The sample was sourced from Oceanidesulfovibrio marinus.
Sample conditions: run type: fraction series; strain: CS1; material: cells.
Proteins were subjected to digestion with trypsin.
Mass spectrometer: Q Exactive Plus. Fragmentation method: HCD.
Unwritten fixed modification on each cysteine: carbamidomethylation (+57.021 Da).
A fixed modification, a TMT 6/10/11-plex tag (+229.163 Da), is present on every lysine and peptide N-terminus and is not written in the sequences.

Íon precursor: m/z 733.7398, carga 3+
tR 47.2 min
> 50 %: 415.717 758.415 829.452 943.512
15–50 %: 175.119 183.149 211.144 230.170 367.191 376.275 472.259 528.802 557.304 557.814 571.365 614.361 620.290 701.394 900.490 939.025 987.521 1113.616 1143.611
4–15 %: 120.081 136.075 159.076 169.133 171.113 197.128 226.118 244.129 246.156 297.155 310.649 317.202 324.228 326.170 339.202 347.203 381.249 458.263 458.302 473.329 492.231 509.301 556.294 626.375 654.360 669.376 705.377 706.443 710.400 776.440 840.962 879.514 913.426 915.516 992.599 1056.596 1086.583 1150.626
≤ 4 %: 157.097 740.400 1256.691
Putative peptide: M[Oxidation]DQLPIIGVSAAGSGPLTAR [near certain, 99%]
Modified residues: oxidation on M1 | Calculated mass: 2198.1932 Da | Mass error: +2.0 ppm | Intensity explained: 63% | Cleavages seen: 14 of 19 | Taxon: Oceanidesulfovibrio marinus | Observed mass: 2198.198 Da
Matched peaks: int(GV) 157.097 | int(SA) 159.076 | int(IG) 171.113 | y1 175.119 | int(LP-CO) 183.149 | int(LP) 211.144 | int(GVS-H2O) 226.118 | whole tag 230.170 | int(GVS) 244.129 | y2 246.156 | int(LPI) 324.228 | int(QLP) 339.202 | y3 347.203 | int(PIIG) 381.249 | b2 492.231 | b3-CH4SO 556.294 | y6 614.361 | b3 620.290 | b4-CH4SO 669.376 | y7 701.394 | y8-H2O 740.400 | y8 758.415 | y9 829.452 | b6-CH4SO 879.514 | y10 900.490 | a6 915.516 | b6 943.512 | y11 987.521 | b7-CH4SO 992.599 | b7 1056.596 | y12 1086.583 | b8 1113.616 | y13 1143.611 | y14 1256.691